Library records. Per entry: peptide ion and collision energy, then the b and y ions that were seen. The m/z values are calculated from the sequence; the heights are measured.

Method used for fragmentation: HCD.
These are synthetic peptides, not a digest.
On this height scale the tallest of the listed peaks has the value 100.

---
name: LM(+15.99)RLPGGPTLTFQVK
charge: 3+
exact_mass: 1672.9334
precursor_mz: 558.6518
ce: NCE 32
productMz: [147.113, 246.181, 261.127, 265.660, 311.682, 314.186, 342.697, 371.207, 374.240, 417.228, 419.734, 467.274, 470.258, 521.308, 526.800, 530.312, 572.822, 577.324, 622.356, 684.386, 707.414, 735.440, 741.408, 780.932, 836.488, 933.540, 939.508, 990.562, 1047.583, 1052.592, 1144.636]
rel_int: [13, 21, 2, 9, 2, 2, 3, 21, 13, 19, 11, 27, 16, 37, 1, 32, 8, 5, 98, 20, 14, 57, 100, 19, 51, 13, 15, 3, 10, 2, 2]
annotation: ["y1", "y2", "b2", "b4^2+", "y5^2+", "b5^2+", "b6^2+", "b7^2+", "y3", "b3", "b8^2+", "y8^2+", "b9^2+", "y4", "b10^2+", "b4", "y11^2+", "b11^2+", "y5", "b6", "y13^2+", "y6", "b7", "y14^2+", "y7", "y8", "b9", "y9", "y10", "b10", "y11"]

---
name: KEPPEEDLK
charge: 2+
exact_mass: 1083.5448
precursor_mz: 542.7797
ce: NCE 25
productMz: [147.113, 258.145, 260.197, 355.198, 365.685, 375.224, 414.211, 504.266, 730.362, 825.362, 827.415, 938.447, 956.457]
rel_int: [5, 12, 25, 1, 2, 1, 41, 2, 7, 20, 100, 8, 15]
annotation: ["y1", "b2", "y2", "b3", "y6^2+", "y3", "y7^2+", "y4", "y6", "b7", "y7", "b8", "y8"]

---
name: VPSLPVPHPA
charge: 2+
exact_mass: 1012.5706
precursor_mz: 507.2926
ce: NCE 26
productMz: [187.108, 197.128, 284.160, 309.174, 365.716, 397.245, 414.242, 421.219, 457.758, 494.297, 520.288, 593.366, 617.341, 730.425, 817.457, 827.477, 914.509]
rel_int: [30, 17, 13, 9, 2, 20, 4, 29, 92, 4, 3, 3, 100, 11, 38, 17, 10]
annotation: ["y2", "b2", "b3", "y6^2+", "y7^2+", "b4", "b8^2+", "y4", "y9^2+", "b5", "y5", "b6", "y6", "y7", "y8", "b8", "y9"]

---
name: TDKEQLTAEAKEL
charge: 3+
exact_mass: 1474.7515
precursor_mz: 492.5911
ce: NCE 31
productMz: [132.102, 173.092, 217.082, 261.145, 301.643, 330.682, 345.177, 358.185, 381.206, 389.239, 408.709, 444.227, 460.277, 474.219, 589.319, 602.278, 608.314, 660.356, 672.836, 687.859, 715.362, 761.404, 816.410]
rel_int: [19, 37, 26, 8, 14, 8, 12, 12, 8, 49, 32, 6, 70, 18, 69, 100, 32, 97, 6, 7, 40, 45, 7]
annotation: ["y1", "b3^2+", "b2", "y2", "b5^2+", "y6^2+", "b3", "b6^2+", "y7^2+", "y3", "b7^2+", "b8^2+", "y4", "b4", "y5", "b5", "b11^2+", "y6", "b12^2+", "y12^2+", "b6", "y7", "b7"]

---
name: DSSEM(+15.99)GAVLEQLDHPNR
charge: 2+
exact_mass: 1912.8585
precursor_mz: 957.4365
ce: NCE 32
productMz: [175.119, 203.066, 289.162, 290.098, 386.215, 419.141, 523.274, 566.176, 610.823, 623.198, 638.300, 674.852, 694.235, 748.370, 751.385, 793.303, 812.891, 856.407, 879.443, 899.923, 906.387, 1008.486, 1035.430, 1121.570, 1220.638, 1276.573, 1291.675, 1348.697, 1495.732, 1528.658]
rel_int: [11, 2, 7, 3, 98, 10, 100, 7, 7, 4, 23, 8, 23, 10, 19, 15, 6, 9, 33, 15, 4, 58, 3, 86, 54, 3, 13, 35, 3, 4]
annotation: ["y1", "b2", "y2", "b3", "y3", "b4", "y4", "b5", "y10^2+", "b6", "y5", "y12^2+", "b7", "y13^2+", "y6", "b8", "y14^2+", "y15^2+", "y7", "y16^2+", "b9", "y8", "b10", "y9", "y10", "b12", "y11", "y12", "y13", "b14"]

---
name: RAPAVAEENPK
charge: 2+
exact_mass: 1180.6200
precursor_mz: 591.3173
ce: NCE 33
productMz: [147.113, 228.146, 244.166, 283.674, 348.195, 358.208, 396.235, 477.748, 487.251, 495.304, 566.341, 616.294, 687.331, 695.383, 786.399, 824.426, 857.436, 938.469, 954.489, 1025.526]
rel_int: [27, 7, 100, 2, 2, 14, 4, 4, 11, 17, 17, 3, 4, 32, 3, 43, 2, 96, 6, 4]
annotation: ["y1", "b2", "y2", "b6^2+", "b7^2+", "y3", "b4", "y9^2+", "y4", "b5", "b6", "y5", "y6", "b7", "y7", "b8", "y8", "b9", "y9", "y10"]

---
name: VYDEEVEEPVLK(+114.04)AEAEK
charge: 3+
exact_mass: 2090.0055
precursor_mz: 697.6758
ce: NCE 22
productMz: [147.113, 263.139, 347.193, 378.166, 451.751, 476.235, 507.209, 547.272, 549.811, 614.333, 636.251, 678.854, 728.388, 735.320, 789.410, 792.909, 857.431, 864.362, 902.494, 914.944, 993.405, 996.476, 1001.563, 1098.615, 1189.526, 1227.658, 1356.701]
rel_int: [1, 21, 2, 7, 4, 2, 3, 7, 19, 3, 5, 7, 12, 3, 6, 11, 14, 3, 7, 100, 6, 30, 1, 14, 2, 3, 5]
annotation: ["y1", "b2", "y3", "b3", "y7^2+", "y4", "b4", "y5", "y9^2+", "y10^2+", "b5", "y11^2+", "y12^2+", "b6", "y6", "y13^2+", "y14^2+", "b7", "y7", "y15^2+", "b8", "y16^2+", "y8", "y9", "b10", "y10", "y11"]

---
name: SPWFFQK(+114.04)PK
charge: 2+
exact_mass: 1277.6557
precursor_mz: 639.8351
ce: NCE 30
productMz: [147.113, 185.092, 244.166, 371.171, 486.303, 547.793, 596.319, 614.362, 761.430, 793.367, 908.499, 1035.505, 1094.578]
rel_int: [3, 30, 23, 35, 21, 10, 44, 18, 85, 3, 100, 6, 55]
annotation: ["y1", "b2", "y2", "b3", "y3", "y7^2+", "y8^2+", "y4", "y5", "b6", "y6", "b7", "y7"]